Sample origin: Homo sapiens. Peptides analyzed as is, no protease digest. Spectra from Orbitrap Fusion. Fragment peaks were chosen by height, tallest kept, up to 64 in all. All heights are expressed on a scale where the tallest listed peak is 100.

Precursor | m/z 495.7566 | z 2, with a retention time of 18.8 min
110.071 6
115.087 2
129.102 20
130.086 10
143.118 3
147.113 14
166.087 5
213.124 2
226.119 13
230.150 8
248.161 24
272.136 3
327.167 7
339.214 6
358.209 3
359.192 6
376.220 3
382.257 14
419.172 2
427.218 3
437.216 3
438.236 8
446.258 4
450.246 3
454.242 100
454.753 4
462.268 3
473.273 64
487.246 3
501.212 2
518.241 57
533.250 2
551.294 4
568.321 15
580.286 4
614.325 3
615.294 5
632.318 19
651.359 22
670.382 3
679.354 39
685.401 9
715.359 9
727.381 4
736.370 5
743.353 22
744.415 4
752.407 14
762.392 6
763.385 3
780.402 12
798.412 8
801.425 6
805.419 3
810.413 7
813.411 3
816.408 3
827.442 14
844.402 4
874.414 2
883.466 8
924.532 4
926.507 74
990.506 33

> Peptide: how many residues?
It contains 8 residues.

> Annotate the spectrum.
mz,ion
129.102,y1-H2O
130.086,y1-NH3
147.113,y1
230.150,y2-H2O
248.161,y2
327.167,int PQT
339.214,b3-CH4SO
358.209,y3-H2O
359.192,y3-NH3
376.220,y3
419.172,int M(+15.99)RD
437.216,y7-H2O++
454.242,b4-CH4SO
473.273,y4
487.246,precursor-NH3++
501.212,b4-NH3
518.241,b4
551.294,b5-CH4SO
615.294,b5
679.354,b6-CH4SO
715.359,a6
727.381,y6-NH3
743.353,b6
780.402,b7-CH4SO
816.408,a7
827.442,y7-CH4SO
844.402,b7
874.414,y7-NH3
990.506,precursor

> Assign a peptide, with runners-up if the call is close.
VM(+15.99)RDPQTK (confidence 0.99)

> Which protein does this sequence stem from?
Heterogeneous nuclear ribonucleoprotein A3 (HNRNPA3, P51991), residues 66 to 73.

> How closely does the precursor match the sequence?
Expected m/z 495.7555; deviation +2.3 ppm.